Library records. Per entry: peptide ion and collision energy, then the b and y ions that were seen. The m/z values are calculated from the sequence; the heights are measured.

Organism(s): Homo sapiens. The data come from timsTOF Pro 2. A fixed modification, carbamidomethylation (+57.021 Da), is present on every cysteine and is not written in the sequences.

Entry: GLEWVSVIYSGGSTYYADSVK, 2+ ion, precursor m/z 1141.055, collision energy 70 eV
448.240 [1000] y4
486.235 [760] b4
519.277 [740] y5
585.303 [417] b5
672.335 [729] b6
682.341 [646] y6
771.404 [115] b7
845.404 [562] y7
946.452 [490] y8
1033.484 [333] y9
1090.505 [698] y10
1147.527 [594] y11
1234.559 [958] y12
1397.622 [542] y13
1510.706 [594] y14
1609.774 [656] y15
1696.807 [625] y16
1795.875 [458] y17

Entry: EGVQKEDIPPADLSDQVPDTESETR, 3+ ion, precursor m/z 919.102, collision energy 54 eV
1164.589 [447] b11
1276.565 [1000] y11
1279.616 [463] b12
1363.597 [642] y12
1392.701 [244] b13

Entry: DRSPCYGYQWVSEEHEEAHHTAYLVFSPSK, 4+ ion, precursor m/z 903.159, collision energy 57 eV
272.135 [84] b2
331.198 [234] y3
390.161 [263] b6++
418.230 [190] y4
418.671 [246] b7++
456.220 [81] b4
506.279 [202] y9++
565.298 [212] y5
616.251 [241] b5
625.332 [222] y11++
657.272 [138] b10++
664.366 [195] y6
750.322 [153] b12++
777.451 [167] y7
779.314 [254] b6
836.336 [1000] b7
858.423 [167] y15++
879.365 [192] b14++
926.952 [113] y16++
940.514 [62] y8
947.894 [128] b15++
991.474 [81] y17++
999.399 [249] b8
1011.551 [155] y9
1012.416 [241] b16++
1099.511 [69] y19++
1112.455 [180] b18++
1112.599 [197] y10
1127.458 [286] b9
1149.045 [121] y20++
1180.985 [118] b19++
1242.085 [185] y21++
1249.514 [153] b20++
1249.658 [155] y11
1300.038 [165] b21++
1306.114 [163] y22++
1313.537 [140] b10
1335.557 [138] b22++
1386.716 [195] y12
1412.605 [135] b11
1416.157 [153] y24++
1457.754 [133] y13
1499.637 [103] b12
1577.704 [22] y26++
1586.796 [54] y14
1628.680 [62] b13
1715.839 [22] y15
1757.722 [44] b14
1852.898 [111] y16